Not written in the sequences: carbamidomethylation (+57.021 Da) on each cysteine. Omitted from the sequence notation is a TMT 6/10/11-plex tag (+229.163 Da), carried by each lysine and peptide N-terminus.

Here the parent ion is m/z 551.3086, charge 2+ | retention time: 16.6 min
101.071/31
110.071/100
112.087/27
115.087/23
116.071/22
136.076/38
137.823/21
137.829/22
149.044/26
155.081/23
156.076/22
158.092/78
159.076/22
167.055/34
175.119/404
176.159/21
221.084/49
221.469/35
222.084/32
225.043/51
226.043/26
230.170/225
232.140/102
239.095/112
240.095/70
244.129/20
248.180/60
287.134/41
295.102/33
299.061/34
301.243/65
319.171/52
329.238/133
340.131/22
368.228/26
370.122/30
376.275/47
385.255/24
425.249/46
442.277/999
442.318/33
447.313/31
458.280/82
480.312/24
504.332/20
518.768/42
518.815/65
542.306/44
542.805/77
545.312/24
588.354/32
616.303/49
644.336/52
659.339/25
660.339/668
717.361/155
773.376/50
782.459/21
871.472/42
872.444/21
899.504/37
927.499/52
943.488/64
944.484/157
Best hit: VESN(+0.98)GPIR
Reliability: 0.99
Could also be: -
Formula: C44[13C]4H81N12[15N]O16
Monoisotopic mass: 1100.6029 Da
Mass error: -0.2 ppm
Protein match: ABC transporter ATP-binding protein (DQK91_07955, A0A6P1ZH68)
Residues: 268-275
Species: Oceanidesulfovibrio marinus
Measured neutral mass: 1100.603 Da
Order not shown by the fragments: P6-I7
Explained peaks:
112.087  Imm-R-NH3
155.081  int GP
158.092  y1-NH3
175.119  y1
230.170  whole tag
301.243  a1
329.238  b1
368.228  y3-NH3
385.255  y3
425.249  y4-NH3
442.277  y4
458.280  b2
542.306  precursor-H2O++
545.312  b3
644.336  y6
660.339  b4
717.361  b5
773.376  y7
899.504  a7
927.499  b7

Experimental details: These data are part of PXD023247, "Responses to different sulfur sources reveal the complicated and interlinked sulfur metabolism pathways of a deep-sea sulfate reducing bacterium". Derived from Oceanidesulfovibrio marinus. Sample details: run type: fraction series; strain: CS1; material: cells. Digestion protease: trypsin. Which instrument and fragmentation? Q Exactive Plus and HCD.